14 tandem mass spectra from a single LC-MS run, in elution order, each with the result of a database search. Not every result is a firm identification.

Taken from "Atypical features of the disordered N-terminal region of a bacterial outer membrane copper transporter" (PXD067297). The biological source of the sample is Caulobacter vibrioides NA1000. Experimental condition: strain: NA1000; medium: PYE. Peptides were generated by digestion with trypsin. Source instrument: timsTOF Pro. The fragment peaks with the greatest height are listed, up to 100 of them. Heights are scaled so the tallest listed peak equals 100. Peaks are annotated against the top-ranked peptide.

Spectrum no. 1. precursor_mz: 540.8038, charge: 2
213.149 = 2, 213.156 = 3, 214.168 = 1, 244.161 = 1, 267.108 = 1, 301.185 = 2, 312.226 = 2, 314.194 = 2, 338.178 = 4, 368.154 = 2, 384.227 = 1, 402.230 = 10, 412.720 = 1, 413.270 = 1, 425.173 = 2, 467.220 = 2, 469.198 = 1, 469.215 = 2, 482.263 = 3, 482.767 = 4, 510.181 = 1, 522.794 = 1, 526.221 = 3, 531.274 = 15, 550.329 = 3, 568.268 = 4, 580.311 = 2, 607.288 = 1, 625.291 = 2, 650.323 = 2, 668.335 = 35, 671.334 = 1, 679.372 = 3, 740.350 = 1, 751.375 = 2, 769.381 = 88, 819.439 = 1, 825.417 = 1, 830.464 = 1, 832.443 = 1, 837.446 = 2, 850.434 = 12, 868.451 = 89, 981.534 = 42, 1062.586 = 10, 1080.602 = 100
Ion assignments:
- 244.16: y2
- 301.19: y3
- 402.23: y4
- 531.27: y5
- 668.34: y6
- 769.38: y7
- 868.45: y8
- 981.53: y9
- 213.16: b2
- 312.23: b3
- 413.27: b4
- 550.33: b5
- 679.37: b6
- 837.45: b8
- 384.23: y4-18
- 650.32: y6-18
- 751.38: y7-18
- 850.43: y8-18
- 482.26: y9-18^2
- 482.77: y9-17^2
- 819.44: b8-18
- 1080.60: precursor
- 267.11: internal-HQ(deam)
- 338.18: internal-VTH
- 368.15: internal-THQ(deam)
- 425.17: internal-HQ(deam)TG
- 467.22: internal-VTHQ(deam)
- 469.20: internal-THQ(deam)T
Ranking: {"VLVTHQ(deam)TGPK": "99%"}

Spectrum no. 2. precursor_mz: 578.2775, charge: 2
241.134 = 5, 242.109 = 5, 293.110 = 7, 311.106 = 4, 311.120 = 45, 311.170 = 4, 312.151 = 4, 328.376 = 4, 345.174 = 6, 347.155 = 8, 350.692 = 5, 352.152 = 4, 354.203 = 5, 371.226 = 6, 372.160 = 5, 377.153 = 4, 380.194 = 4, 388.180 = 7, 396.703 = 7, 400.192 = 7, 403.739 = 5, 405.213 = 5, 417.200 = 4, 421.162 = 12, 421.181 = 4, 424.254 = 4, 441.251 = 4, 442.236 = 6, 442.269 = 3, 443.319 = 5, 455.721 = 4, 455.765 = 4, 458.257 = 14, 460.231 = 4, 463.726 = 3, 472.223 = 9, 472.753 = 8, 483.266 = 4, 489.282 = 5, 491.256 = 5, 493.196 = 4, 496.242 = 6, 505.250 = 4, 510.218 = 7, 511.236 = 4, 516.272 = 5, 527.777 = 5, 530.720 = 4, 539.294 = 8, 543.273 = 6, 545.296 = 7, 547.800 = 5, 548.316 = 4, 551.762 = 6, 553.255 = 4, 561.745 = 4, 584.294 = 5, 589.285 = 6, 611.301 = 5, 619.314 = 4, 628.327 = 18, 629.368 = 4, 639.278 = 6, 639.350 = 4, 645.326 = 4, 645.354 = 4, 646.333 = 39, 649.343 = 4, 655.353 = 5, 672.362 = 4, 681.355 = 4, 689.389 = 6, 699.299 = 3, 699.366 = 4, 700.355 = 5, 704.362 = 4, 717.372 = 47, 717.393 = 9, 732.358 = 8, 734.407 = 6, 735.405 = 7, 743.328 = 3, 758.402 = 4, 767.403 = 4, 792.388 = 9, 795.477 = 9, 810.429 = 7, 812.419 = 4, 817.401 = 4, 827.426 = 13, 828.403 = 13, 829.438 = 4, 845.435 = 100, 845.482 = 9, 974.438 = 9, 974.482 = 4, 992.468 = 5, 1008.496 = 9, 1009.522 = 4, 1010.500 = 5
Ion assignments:
- 311.12: y2
- 510.22: y4
- 371.23: b3
- 458.26: b4
- 545.30: b5
- 646.33: b6
- 717.37: b7
- 845.44: b8
- 1008.50: b9
- 293.11: y2-18
- 421.16: y3-18
- 493.20: y4-17
- 354.20: b3-17
- 628.33: b6-18
- 699.37: b7-18
- 700.36: b7-17
- 827.43: b8-18
- 828.40: b8-17
- 496.24: b9-17^2
- 347.16: internal-SSTA
- 388.18: internal-STAQ
Ranking: {"KELSSTAQYE": "99%"}

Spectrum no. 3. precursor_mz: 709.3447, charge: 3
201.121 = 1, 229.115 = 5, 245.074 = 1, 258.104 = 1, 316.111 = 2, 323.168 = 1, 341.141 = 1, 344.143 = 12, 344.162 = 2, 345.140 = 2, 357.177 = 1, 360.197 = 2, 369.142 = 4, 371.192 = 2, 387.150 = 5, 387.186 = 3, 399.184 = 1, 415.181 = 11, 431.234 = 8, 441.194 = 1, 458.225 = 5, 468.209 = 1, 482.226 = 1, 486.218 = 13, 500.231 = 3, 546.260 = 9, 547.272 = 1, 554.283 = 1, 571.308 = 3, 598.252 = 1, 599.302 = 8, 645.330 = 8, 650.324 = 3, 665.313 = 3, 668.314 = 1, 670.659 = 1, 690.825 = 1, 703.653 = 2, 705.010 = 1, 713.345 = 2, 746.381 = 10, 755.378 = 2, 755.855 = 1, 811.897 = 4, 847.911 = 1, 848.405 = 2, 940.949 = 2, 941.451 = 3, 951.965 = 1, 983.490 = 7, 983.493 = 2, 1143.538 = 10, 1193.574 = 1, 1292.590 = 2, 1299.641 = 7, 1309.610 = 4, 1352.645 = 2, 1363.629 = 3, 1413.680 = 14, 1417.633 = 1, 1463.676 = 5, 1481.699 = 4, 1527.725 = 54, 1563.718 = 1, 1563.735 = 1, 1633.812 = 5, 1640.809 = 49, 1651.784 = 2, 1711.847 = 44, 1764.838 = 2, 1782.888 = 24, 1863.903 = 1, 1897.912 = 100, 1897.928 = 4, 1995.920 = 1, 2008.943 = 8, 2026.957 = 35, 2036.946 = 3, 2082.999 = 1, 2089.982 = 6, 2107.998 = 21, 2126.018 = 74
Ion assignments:
- 360.20: y3
- 431.23: y4
- 546.26: y5
- 645.33: y6
- 323.17: y6^2
- 746.38: y7
- 1143.54: y11
- 1299.64: y12
- 650.32: y12^2
- 1413.68: y13
- 1527.73: y14
- 1640.81: y15
- 1711.85: y16
- 1782.89: y17
- 1897.91: y18
- 2026.96: y19
- 229.12: b2
- 344.14: b3
- 415.18: b4
- 486.22: b5
- 599.30: b6
- 713.35: b7
- 983.49: b9
- 1309.61: b12
- 690.83: b13^2
- 1481.70: b14
- 848.41: b16^2
- 755.86: y14-17^2
- 811.90: y15-18^2
- 847.91: y16-17^2
- 940.95: y18-17^2
- 2008.94: y19-18
- 468.21: b5-18
- 1292.59: b12-17
- 1363.63: b13-17
- 1463.68: b14-18
- 1563.74: b15-17
- 201.12: a2
- 387.19: a4
- 458.23: a5
- 571.31: a6
- 2126.02: precursor
- 316.11: internal-EDA
- 371.19: internal-DAAL
- 387.15: internal-EDAA
- 941.45: y18-17^2 isotope
Ranking: {"VEDAALNNRPNDATVDAQGR": "99%"}

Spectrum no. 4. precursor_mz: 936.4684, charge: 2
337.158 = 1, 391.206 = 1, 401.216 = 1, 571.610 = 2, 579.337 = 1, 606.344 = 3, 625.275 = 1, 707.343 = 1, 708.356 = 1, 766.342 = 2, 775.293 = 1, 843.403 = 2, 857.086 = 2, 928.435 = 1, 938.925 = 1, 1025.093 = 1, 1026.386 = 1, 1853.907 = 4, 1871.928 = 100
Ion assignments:
- 707.34: y6
- 606.34: b6
- 1871.93: precursor
Ranking: {"VAQHGITC(cam)NAIC(cam)PGFVK": "60%"}

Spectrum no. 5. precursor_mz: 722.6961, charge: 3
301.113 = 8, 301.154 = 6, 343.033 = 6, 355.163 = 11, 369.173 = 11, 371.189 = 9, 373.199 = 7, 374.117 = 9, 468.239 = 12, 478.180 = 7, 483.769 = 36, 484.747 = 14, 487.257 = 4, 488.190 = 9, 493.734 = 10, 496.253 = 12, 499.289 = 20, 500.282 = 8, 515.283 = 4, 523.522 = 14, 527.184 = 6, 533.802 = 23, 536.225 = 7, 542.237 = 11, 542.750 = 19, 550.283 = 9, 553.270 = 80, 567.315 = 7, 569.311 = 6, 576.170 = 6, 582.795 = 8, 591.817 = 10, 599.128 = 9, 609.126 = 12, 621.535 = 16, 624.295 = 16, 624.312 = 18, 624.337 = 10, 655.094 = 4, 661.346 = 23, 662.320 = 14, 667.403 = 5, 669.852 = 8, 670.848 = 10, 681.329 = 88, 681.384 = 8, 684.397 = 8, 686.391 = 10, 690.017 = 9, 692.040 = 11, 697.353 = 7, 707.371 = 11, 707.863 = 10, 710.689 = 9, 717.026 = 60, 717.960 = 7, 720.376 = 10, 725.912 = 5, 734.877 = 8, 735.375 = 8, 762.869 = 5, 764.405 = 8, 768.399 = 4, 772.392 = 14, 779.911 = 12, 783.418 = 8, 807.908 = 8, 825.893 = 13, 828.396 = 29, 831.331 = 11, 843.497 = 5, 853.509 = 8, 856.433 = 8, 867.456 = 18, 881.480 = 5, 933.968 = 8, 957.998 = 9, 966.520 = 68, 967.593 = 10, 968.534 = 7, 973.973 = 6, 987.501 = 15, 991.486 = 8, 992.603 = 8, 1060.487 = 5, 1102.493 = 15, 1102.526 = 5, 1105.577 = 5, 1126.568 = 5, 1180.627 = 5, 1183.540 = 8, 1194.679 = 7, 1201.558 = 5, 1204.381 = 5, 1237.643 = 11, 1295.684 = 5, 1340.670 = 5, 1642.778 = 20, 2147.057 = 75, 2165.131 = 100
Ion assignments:
- 496.25: y4
- 553.27: y5
- 624.31: y6
- 681.33: y7
- 828.40: y8
- 493.73: y10^2
- 933.97: y19^2
- 991.49: y20^2
- 371.19: b4
- 499.29: b5
- 768.40: b8
- 867.46: b9
- 966.52: b10
- 483.77: b10^2
- 1180.63: b12
- 1237.64: b13
- 669.85: b14^2
- 542.24: y11-18^2
- 1183.54: y12-17
- 825.89: y17-17^2
- 661.35: b14-17^2
- 734.88: b15-17^2
- 987.50: b21-18^2
- 717.03: precursor-17^3
- 567.32: internal-PGDVVV
- 735.38: b15-17^2 isotope
Ranking: {"ALDAKPGDVVVDGTFGAGGYTR": "99%"}

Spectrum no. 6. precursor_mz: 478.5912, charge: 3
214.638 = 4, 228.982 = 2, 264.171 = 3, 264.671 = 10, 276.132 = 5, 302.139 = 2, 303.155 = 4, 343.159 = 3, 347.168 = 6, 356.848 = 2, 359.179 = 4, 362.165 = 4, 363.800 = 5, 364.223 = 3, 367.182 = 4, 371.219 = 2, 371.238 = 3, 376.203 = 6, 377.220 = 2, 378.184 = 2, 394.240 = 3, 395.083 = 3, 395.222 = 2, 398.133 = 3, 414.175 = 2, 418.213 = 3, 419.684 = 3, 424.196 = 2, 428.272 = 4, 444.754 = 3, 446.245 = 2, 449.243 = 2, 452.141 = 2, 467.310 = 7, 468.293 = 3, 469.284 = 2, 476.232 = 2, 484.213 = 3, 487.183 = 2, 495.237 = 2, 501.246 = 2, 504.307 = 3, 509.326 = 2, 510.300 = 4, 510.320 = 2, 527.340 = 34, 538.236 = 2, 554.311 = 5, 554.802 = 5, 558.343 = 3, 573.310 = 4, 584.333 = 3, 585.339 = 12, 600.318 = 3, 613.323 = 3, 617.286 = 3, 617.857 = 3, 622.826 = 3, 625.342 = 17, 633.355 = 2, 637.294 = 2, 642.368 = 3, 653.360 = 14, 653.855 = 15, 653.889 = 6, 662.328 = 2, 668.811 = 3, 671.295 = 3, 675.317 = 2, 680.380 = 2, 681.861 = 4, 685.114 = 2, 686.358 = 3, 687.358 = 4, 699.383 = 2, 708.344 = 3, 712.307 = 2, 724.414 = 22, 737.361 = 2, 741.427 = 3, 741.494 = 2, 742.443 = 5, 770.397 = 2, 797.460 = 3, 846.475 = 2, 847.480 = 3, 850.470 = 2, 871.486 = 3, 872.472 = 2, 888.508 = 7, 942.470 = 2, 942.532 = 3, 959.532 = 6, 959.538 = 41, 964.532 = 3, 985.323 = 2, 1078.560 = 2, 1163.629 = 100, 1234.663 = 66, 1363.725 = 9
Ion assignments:
- 428.27: y3
- 214.64: y3^2
- 527.34: y4
- 264.17: y4^2
- 642.37: y5
- 741.43: y6
- 371.22: y6^2
- 888.51: y7
- 444.75: y7^2
- 959.54: y8
- 1163.63: y10
- 1234.66: y11
- 653.36: y12^2
- 681.86: y13^2
- 509.33: y4-18
- 510.32: y4-17
- 625.34: y5-17
- 724.41: y6-17
- 871.49: y7-17
- 942.53: y8-17
- 573.31: y10-18^2
- 675.32: b8-18
- 276.13: internal-AGF
- 347.17: internal-AAGF
Ranking: {"AGAAGFAFVDVRPR": "99%"}

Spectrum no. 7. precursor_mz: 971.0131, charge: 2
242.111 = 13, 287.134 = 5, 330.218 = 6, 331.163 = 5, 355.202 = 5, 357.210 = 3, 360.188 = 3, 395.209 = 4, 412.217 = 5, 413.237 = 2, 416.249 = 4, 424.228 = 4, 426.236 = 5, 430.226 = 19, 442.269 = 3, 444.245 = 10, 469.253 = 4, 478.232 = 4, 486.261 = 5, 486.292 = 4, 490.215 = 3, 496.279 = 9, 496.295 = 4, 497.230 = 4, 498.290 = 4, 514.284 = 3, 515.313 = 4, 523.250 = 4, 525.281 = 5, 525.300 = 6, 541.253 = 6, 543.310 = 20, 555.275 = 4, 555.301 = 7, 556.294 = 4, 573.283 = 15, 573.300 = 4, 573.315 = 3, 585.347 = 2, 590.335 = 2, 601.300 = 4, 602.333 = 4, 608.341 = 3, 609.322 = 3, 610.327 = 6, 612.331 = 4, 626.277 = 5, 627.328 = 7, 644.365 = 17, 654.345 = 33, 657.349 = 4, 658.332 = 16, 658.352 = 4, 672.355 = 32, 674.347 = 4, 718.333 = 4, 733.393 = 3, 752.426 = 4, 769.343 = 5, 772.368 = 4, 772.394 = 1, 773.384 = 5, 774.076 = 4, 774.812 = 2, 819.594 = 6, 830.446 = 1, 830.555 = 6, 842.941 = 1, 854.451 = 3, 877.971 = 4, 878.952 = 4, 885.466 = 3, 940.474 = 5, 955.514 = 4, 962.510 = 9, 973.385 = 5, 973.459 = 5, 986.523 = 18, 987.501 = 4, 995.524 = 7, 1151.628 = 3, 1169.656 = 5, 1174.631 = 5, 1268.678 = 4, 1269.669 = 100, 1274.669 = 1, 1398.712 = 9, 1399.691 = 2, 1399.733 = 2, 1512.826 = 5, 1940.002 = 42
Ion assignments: no ion series assigned
Ranking: unassigned

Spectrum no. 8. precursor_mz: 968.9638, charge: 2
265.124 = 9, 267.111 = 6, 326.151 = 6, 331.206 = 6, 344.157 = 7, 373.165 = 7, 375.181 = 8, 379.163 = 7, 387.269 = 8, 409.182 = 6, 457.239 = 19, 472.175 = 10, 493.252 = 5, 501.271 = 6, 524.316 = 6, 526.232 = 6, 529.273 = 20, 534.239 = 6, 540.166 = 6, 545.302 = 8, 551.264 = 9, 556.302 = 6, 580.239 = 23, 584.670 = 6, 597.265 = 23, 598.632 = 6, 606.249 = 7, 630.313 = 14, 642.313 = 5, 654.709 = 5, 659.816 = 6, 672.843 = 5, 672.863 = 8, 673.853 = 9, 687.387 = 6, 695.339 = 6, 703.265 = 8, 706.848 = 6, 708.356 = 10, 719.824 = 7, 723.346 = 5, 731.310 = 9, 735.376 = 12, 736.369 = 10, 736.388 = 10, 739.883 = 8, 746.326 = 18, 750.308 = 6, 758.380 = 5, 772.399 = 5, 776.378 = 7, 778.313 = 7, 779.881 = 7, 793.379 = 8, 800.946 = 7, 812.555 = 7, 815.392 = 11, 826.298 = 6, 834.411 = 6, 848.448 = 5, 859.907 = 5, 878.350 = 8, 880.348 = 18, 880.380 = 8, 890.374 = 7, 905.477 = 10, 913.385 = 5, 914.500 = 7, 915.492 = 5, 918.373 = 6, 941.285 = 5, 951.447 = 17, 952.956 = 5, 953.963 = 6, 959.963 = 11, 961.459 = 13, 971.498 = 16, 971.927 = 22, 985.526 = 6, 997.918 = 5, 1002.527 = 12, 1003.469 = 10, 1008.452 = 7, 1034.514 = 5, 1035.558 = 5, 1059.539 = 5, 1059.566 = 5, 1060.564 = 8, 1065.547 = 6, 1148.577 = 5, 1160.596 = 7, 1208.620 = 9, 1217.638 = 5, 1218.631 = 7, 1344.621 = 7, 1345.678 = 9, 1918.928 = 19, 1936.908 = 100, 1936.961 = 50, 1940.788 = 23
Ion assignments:
- 331.21: y3
- 545.30: y5
- 735.38: y6
- 848.45: y7
- 905.48: y8
- 1002.53: y9
- 1059.57: y10
- 1160.60: y11
- 1217.64: y12
- 606.25: b6
- 878.35: b9
- 985.53: y9-17
- 493.25: y9-17^2
- 793.38: y16-18^2
- 703.27: b7-17
- 918.37: b10-17
- 959.96: precursor-18^2
- 1936.91: precursor
- 1218.63: y12 isotope
Ranking: {"FDASNANGTGPGLW(kyn)DVVGR": "40%"}

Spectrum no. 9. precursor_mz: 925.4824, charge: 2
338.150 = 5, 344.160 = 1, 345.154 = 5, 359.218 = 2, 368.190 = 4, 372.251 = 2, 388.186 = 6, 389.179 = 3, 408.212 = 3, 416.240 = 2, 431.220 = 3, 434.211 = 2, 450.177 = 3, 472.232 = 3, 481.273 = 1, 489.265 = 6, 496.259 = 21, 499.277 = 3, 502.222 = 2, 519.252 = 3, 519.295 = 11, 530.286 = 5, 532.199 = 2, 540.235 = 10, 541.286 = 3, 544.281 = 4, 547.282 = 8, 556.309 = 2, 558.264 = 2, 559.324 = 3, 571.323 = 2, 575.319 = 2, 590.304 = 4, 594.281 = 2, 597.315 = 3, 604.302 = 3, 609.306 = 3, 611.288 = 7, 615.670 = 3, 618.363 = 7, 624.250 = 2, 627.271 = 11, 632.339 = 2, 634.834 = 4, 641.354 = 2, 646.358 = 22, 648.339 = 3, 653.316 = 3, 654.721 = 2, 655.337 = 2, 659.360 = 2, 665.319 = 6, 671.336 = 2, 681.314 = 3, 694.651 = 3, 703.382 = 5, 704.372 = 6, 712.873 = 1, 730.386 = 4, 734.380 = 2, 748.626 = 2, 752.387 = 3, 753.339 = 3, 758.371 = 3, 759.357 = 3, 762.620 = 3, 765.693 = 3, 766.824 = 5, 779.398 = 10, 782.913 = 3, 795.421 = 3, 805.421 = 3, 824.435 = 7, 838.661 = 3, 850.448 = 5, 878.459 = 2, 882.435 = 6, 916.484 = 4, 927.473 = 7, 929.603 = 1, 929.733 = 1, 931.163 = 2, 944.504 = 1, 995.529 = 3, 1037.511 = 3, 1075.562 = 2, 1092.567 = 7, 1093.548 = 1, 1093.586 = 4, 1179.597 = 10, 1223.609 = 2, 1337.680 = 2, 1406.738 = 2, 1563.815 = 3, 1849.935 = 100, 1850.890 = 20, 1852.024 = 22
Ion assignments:
- 496.26: y4
- 611.29: y5
- 795.42: y7
- 882.44: y8
- 995.53: y9
- 1092.57: y10
- 1179.60: y11
- 590.30: y11^2
- 704.37: y13^2
- 1563.82: y15
- 344.16: b4
- 671.34: b7
- 758.37: b8
- 489.27: y9-18^2
- 1075.56: y10-17
- 540.24: b6-18
- 653.32: b7-18
- 1037.51: b11-18
- 1337.68: b14-17
- 916.48: precursor-18^2
- 1849.94: precursor
Ranking: {"SAQGVDLSPLSALDPSHR": "90%"}

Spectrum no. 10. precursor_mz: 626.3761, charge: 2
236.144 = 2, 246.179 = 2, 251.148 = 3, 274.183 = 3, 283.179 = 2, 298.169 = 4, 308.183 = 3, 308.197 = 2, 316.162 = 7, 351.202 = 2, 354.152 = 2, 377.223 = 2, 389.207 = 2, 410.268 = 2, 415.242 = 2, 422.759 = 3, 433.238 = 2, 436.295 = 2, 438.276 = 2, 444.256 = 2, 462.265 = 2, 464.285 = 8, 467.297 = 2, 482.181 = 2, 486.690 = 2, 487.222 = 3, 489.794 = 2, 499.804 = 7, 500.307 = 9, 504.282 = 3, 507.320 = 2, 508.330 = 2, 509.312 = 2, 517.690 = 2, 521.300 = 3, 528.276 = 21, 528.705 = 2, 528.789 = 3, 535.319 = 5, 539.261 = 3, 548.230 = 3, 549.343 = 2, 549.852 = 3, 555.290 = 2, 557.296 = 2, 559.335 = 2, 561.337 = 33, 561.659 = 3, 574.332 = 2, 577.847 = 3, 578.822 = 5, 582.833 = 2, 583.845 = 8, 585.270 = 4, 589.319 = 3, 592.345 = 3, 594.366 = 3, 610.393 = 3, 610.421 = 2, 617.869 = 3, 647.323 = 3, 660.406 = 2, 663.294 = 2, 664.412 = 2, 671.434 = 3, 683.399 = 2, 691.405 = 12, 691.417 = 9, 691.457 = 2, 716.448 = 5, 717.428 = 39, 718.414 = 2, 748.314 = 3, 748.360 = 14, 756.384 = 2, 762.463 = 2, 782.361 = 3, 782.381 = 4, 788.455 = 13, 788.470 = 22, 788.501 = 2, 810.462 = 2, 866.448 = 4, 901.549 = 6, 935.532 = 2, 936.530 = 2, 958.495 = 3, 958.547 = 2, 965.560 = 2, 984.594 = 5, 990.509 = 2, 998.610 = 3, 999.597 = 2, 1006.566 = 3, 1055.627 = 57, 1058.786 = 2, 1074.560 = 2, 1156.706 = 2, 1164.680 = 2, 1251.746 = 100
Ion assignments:
- 246.18: y2
- 561.34: y5
- 660.41: y6
- 717.43: y7
- 901.55: y9
- 998.61: y10
- 499.80: y10^2
- 1055.63: y11
- 577.85: y12^2
- 351.20: b4
- 464.29: b5
- 535.32: b6
- 592.35: b7
- 691.42: b8
- 788.47: b9
- 935.53: b10
- 1006.57: b11
- 574.33: b7-18
- 617.87: precursor-17^2
- 1251.75: precursor
- 316.16: internal-PFA
- 936.53: b10 isotope
Ranking: {"PVGPLAGVPFAVK": "99%"}

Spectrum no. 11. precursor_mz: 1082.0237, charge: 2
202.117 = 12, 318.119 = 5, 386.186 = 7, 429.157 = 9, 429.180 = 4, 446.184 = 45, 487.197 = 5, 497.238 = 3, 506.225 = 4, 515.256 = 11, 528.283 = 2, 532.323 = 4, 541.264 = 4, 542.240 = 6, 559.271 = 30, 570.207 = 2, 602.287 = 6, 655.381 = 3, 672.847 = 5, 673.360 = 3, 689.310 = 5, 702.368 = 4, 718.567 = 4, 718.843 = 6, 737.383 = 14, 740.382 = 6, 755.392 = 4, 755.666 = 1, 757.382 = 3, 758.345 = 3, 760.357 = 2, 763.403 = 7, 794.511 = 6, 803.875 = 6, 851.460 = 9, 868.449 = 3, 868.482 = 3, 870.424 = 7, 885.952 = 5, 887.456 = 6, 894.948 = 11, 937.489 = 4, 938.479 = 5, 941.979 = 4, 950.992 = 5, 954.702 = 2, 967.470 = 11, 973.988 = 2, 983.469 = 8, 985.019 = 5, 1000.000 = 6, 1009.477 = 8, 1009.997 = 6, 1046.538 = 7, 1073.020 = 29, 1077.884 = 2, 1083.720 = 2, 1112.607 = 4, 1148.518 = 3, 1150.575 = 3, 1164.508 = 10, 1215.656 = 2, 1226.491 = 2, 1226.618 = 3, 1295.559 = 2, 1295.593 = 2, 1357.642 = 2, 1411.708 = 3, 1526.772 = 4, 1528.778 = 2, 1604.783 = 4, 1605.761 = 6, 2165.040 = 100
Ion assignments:
- 1164.51: y10
- 1295.56: y11
- 1604.78: y14
- 967.47: y17^2
- 446.18: b4
- 559.27: b5
- 755.39: b7
- 868.48: b8
- 1112.61: b10
- 950.99: b17^2
- 487.20: y4-18
- 1009.48: y18-17^2
- 429.16: b4-17
- 541.26: b5-18
- 542.24: b5-17
- 737.38: b7-18
- 851.46: b8-17
- 1526.77: b14-17
- 763.40: b14-18^2
- 941.98: b17-18^2
- 1000.00: b18-17^2
- 202.12: a2
- 1073.02: precursor-18^2
- 655.38: internal-PVIMLT
Ranking: {"QTSEIPVIMLTSKDDEIDE": "90%"}

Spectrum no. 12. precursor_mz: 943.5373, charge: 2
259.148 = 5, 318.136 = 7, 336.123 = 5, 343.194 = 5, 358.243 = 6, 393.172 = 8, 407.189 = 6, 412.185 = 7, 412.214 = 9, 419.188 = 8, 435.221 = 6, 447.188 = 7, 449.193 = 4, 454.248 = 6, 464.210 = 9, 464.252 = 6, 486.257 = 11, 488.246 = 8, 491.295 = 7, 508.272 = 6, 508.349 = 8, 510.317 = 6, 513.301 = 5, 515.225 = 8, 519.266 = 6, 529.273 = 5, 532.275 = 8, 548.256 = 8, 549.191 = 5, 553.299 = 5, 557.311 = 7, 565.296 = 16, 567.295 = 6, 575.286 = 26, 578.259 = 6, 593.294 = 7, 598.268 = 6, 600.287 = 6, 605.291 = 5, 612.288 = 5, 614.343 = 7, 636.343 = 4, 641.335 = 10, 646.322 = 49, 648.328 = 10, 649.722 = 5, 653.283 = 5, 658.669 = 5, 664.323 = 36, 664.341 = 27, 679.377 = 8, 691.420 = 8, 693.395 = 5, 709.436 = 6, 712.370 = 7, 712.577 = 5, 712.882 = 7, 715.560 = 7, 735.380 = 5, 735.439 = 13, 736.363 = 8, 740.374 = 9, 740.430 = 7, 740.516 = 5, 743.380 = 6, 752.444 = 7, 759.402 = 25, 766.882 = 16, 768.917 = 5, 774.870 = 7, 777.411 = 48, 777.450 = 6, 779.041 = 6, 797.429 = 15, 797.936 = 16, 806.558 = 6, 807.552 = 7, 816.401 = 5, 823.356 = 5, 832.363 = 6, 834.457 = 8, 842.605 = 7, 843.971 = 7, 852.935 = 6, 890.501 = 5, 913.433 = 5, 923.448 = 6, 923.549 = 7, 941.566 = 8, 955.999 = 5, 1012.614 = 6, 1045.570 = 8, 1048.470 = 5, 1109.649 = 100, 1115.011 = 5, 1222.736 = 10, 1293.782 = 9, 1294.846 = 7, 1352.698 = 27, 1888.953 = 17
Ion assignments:
- 941.57: y9
- 1012.61: y10
- 1109.65: y11
- 1222.74: y12
- 1293.78: y13
- 593.29: b5
- 664.32: b6
- 777.41: b7
- 923.55: y9-18
- 834.46: y16-18^2
- 412.21: b4-18
- 575.29: b5-18
- 646.32: b6-18
- 759.40: b7-18
- 565.30: a5
- 343.19: internal-LQT
- 464.21: internal-QTYA
Ranking: {"SLQTYAIPAPISGVIVEK": "90%"}

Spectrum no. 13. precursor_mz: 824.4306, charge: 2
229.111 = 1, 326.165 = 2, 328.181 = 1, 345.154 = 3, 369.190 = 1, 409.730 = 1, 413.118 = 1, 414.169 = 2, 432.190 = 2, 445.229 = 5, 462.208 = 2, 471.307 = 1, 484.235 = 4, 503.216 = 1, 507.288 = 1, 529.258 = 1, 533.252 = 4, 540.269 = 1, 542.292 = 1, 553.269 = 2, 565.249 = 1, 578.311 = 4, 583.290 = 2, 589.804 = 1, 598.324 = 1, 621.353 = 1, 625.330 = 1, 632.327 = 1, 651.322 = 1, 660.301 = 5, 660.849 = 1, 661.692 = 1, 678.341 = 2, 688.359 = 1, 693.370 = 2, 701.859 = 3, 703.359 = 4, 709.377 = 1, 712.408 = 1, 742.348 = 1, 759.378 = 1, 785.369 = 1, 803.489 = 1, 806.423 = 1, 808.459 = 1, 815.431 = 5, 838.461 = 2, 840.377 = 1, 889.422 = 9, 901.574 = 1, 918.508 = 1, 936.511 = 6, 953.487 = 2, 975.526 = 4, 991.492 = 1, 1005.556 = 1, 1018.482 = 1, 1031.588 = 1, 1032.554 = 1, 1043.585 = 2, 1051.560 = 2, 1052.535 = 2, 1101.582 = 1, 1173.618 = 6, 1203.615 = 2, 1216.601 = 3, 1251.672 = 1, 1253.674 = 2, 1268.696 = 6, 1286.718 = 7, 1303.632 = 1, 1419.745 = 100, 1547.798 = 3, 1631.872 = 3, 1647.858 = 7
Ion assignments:
- 445.23: y4
- 808.46: y7
- 936.51: y8
- 1051.56: y9
- 1251.67: y11
- 1419.75: y13
- 326.17: b3
- 484.24: b5
- 953.49: b9
- 1203.62: b11
- 918.51: y8-18
- 701.86: y13-17^2
- 815.43: precursor-18^2
- 1647.86: precursor
Ranking: {"VEPASLDQLLHPTID": "99%"}

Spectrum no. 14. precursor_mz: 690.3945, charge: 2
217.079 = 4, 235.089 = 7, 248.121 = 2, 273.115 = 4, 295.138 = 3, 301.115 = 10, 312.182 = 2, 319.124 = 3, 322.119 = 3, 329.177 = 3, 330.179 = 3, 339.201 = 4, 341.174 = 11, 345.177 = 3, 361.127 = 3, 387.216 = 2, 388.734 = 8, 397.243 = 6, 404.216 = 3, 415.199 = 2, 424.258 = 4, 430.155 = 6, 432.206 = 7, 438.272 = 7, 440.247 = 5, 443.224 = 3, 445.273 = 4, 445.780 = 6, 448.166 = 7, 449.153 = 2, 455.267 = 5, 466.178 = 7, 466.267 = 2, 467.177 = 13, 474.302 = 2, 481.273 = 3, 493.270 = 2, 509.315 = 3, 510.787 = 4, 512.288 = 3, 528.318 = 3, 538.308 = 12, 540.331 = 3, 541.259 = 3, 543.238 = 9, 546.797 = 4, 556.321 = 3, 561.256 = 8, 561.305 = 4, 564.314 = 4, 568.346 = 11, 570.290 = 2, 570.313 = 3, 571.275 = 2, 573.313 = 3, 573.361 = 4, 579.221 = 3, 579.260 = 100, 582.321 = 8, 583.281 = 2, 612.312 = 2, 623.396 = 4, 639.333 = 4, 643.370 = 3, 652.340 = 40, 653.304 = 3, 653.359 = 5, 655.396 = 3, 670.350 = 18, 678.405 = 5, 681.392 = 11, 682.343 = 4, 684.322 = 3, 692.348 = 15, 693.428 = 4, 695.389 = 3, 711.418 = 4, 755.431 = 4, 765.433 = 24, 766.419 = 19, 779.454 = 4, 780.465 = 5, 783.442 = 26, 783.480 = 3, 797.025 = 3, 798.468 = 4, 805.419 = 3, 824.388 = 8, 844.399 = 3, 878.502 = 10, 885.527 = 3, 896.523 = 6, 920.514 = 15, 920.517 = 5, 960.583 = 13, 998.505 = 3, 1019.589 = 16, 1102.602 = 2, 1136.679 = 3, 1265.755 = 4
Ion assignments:
- 248.12: y3
- 573.36: y6
- 798.47: y9
- 1136.68: y13
- 440.25: b5
- 582.32: b7
- 920.52: b11
- 1019.59: b12
- 780.47: y9-18
- 493.27: b6-18
- 564.31: b7-18
- 681.39: precursor-18^2
Ranking: {"TAAPVAAGPALVLASA": "80%"}